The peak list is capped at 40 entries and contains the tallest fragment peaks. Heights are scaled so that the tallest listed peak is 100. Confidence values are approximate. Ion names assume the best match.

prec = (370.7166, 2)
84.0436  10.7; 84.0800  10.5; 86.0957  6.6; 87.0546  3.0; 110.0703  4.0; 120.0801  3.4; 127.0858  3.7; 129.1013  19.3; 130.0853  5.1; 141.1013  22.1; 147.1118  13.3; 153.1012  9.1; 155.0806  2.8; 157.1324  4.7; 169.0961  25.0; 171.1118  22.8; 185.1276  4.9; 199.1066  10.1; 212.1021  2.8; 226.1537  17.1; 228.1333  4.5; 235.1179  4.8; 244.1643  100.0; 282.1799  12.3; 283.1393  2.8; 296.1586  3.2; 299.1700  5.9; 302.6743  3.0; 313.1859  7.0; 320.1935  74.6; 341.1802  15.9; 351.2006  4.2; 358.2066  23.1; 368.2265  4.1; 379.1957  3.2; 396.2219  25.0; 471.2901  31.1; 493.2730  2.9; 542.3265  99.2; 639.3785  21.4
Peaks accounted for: 147.1118 y1, 244.1643 y2, 358.2066 y3, 471.2901 y4, 542.3265 y5, 639.3785 y6, 320.1935 y6++, 199.1066 b2, 129.1013 y1-H2O, 130.0853 y1-NH3, 226.1537 y2-H2O, 341.1802 y3-NH3, 171.1118 a2, 141.1013 internal PA-CO, 157.1324 internal AL-CO, 169.0961 internal PA, 185.1276 internal AL, 212.1021 internal NP, 228.1333 internal LN, 282.1799 internal PAL, 299.1700 internal ALN, 396.2219 internal PALN, 493.2730 internal PALNP, 84.0800 imm K-NH3, 86.0957 imm L/I, 87.0546 imm N
ID: TPALNPK
Estimated probability: 99%
PTMs: none | Matched intensity: 90% | Backbone bonds with an ion: 6 of 6 | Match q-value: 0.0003 | Source protein: Hydrolase of the alpha/beta superfamily-like protein (Fjoh_3098, A5FFA7) | Position in protein: 221-227 | Protein's organism: Flavobacterium johnsoniae

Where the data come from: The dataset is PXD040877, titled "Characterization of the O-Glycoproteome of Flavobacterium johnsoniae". Origin (species): Flavobacterium johnsoniae UW101. Conditions of this sample: strain: UW101; material: soluble fraction; extract: SDS-PAGE gel bands, trypsin digest. Enzyme used for proteolysis: trypsin. Mass spectrometer: Orbitrap Fusion Lumos.